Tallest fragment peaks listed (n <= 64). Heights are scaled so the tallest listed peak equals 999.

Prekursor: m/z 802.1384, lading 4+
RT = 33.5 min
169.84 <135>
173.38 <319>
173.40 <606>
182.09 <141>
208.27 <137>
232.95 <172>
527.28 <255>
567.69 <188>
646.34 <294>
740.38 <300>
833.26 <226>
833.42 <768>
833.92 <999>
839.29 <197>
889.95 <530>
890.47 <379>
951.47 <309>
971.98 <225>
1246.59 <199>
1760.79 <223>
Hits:
- GEGALVFDTEGTSYLDATSGIAVTSTGHSHPK - low
Precursor neutral mass: 3204.524 Da
Peak labels: y9 at 951.47; y13^2 at 646.34; y15^2 at 740.38; y17^2 at 833.42; y18^2 at 889.95; b6 at 527.28; y17^2 isotope at 833.92

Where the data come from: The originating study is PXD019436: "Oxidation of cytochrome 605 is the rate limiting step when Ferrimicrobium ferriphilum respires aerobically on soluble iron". Biological source: Ferrimicrobium acidiphilum DSM 19497. Experimental condition: run type: fraction series; strain: DSM 19497; material: cells; fraction: basic reverse phase fraction 12. The peptides result from digestion with trypsin. MS2 spectra: HCD, acquired on Orbitrap Fusion.